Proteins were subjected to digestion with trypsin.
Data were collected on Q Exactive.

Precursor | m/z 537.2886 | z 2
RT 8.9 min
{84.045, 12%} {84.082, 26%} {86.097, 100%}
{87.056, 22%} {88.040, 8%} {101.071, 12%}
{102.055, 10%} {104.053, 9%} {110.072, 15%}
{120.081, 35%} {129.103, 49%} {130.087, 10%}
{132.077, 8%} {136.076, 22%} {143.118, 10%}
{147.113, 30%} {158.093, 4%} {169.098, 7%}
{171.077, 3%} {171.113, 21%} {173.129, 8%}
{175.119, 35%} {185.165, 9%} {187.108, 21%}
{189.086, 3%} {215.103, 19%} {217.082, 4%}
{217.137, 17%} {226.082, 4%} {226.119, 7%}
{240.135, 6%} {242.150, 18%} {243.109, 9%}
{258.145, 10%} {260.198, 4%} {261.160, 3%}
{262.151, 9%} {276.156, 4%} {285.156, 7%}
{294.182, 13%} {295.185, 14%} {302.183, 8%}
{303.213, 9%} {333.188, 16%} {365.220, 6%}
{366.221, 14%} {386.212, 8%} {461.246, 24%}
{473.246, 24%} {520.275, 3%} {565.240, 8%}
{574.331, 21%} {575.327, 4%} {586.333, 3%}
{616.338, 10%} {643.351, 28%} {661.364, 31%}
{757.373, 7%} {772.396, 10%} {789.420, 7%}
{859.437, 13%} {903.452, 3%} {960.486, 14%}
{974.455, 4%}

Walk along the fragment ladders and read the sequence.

Taking the precursor at m/z 537.2886 with its charge of 2+, we get a neutral mass of 1072.563 Da.

Starting from water plus a proton (19.018), the y series reads from the C-terminus:
y1 175.119: +156.101 = R
y2 262.151: +87.032 = S
y3 333.188: +71.037 = A
y4 461.246: +128.058 = Q
y5 574.331: +113.085 = L/I
y6 661.364: +87.033 = S
y7 789.420: +128.056 = Q
y9 960.486: +171.066 = a gap (could be G + N, in either order)
MH+ exceeds the last y ion by 113.08, corresponding to L/I

b fragments, read from the N-terminus, starting with one proton (1.007):
b2 171.113: +170.106 = a gap (could be A + V, or G + L/I, in either order)
b3 285.156: +114.043 = N

Between the cleavages of b 171.113 and y 960.486, by the precursor mass: 57.02 = G

Peptide matched to the spectrum: LGNQSLQASR, computed mass 1072.563 Da. The masses do not tell L from I, so that choice is not read from the ladders.

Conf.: high
Identified fragments: 175.12 (y1) | 262.15 (y2) | 333.19 (y3) | 461.25 (y4) | 574.33 (y5) | 661.36 (y6) | 789.42 (y7) | 960.49 (y9) | 171.11 (b2) | 285.16 (b3) | 158.09 (y1-NH3) | 643.35 (y6-H2O) | 772.40 (y7-NH3) | 386.21 (y7-H2O++) | 143.12 (a2) | 84.05 (Q-NH3 immonium) | 86.10 (L/I immonium) | 87.06 (N immonium) | 101.07 (Q immonium)